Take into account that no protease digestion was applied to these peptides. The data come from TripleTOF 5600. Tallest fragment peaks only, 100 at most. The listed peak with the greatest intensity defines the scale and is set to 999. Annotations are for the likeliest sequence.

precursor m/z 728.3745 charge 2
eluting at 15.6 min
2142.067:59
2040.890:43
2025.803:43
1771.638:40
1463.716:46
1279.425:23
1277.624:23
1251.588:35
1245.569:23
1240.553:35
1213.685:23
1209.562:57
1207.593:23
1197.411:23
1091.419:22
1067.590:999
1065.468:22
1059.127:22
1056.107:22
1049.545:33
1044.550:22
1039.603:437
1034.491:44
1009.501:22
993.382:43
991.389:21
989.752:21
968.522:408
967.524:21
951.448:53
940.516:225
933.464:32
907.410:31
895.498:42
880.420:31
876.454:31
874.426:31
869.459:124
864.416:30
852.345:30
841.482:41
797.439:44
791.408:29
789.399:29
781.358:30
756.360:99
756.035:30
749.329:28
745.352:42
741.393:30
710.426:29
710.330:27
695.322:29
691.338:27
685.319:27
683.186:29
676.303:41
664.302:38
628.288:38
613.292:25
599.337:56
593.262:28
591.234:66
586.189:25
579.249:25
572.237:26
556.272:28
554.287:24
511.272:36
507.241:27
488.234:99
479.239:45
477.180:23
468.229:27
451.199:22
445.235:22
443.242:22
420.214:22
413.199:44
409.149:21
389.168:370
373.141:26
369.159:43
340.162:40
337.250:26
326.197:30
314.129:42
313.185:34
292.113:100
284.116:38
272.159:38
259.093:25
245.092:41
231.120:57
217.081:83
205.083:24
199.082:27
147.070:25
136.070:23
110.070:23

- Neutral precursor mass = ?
  1454.734 Da, obtained as 2 × (m/z − 1.00728).

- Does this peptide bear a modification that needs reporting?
  No.

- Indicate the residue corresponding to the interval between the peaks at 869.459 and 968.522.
  A residue mass of 99.068, that of valine (V), matches the observed gap of 99.063.

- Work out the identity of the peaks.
  m/z 205.083: y2
m/z 292.113: y3
m/z 389.168: y4
m/z 488.234: y5
m/z 628.288: b5
m/z 756.360: b6
m/z 869.459: b7
m/z 968.522: b8
m/z 1067.590: b9
m/z 1049.545: b9-H2O
m/z 940.516: a8
m/z 1039.603: a9
m/z 413.199: int(VPSE)

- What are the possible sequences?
  - ELRDNQLVVPSEG 0.99